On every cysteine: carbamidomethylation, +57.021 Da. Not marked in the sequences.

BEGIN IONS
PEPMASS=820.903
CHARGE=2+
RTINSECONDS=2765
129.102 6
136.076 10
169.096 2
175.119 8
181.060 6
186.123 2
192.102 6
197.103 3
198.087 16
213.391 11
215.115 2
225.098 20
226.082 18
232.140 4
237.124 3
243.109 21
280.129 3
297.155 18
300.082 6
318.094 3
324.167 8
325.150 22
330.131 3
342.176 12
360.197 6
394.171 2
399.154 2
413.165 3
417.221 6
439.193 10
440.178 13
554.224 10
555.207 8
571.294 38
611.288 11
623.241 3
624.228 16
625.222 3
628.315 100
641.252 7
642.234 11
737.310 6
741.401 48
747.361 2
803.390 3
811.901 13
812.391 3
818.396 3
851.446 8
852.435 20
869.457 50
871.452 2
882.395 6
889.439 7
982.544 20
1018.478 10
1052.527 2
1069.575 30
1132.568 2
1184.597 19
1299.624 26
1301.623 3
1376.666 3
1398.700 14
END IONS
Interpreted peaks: {"175.119": "y1", "232.140": "y2", "360.197": "y4", "417.221": "y5", "571.294": "y7", "628.315": "y8", "741.401": "y9", "869.457": "y10", "982.544": "y11", "1069.575": "y12", "1184.597": "y13", "1299.624": "y14", "1398.700": "y15", "243.109": "b2", "342.176": "b3", "611.288": "y8-NH3", "852.435": "y10-NH3", "225.098": "b2-H2O", "226.082": "b2-NH3", "324.167": "b3-H2O", "325.150": "b3-NH3", "439.193": "b4-H2O", "440.178": "b4-NH3", "554.224": "b5-H2O", "555.207": "b5-NH3", "641.252": "b6-H2O", "642.234": "b6-NH3", "882.395": "b8-H2O", "215.115": "a2", "811.901": "p-H2O++", "812.391": "p-NH3++", "300.082": "int. DDS-H2O", "318.094": "int. DDS", "330.131": "int. VDD"}
First choice: QNVDDSIQLGPGGGAGR
Assignment confidence: secure, 99%
Also possible: nothing close
Modifications: none
Formula: C66H109N23O26
Cleavages seen: 13 of 16
Order not shown by the fragments: Q1-N2, P11-G12, G14-A15

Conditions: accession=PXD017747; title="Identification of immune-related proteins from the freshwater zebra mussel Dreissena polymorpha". Sampled organism(s): Dreissena polymorpha. Digestion enzyme: trypsin. Instrument: Q Exactive HF.